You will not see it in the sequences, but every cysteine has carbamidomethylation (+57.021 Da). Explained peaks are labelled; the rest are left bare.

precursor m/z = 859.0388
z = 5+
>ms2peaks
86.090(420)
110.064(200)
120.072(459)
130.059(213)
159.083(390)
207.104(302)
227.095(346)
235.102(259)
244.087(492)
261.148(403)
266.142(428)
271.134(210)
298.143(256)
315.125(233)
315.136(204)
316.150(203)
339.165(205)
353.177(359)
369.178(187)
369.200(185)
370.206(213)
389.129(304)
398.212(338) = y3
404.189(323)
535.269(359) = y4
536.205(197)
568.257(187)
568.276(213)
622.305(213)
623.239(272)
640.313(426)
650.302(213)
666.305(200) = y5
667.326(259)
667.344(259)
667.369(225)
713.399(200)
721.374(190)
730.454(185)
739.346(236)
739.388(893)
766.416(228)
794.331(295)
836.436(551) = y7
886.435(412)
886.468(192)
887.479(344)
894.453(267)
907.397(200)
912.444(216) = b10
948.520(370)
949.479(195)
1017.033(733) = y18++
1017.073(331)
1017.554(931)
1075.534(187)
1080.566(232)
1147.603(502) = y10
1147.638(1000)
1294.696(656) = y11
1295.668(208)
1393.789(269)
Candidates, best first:
1) GSTPEAAAQVVQWVSFADSDIVPPASTWVFPTLGIMHHNK | 60%
Measured neutral mass: 4290.158 Da

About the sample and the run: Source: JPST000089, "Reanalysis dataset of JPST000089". Biological source: Homo sapiens. Sample conditions: strain: TIG-120; material: dermal fibroblast cells. Proteins were digested with trypsin. These spectra were measured on TripleTOF 5600.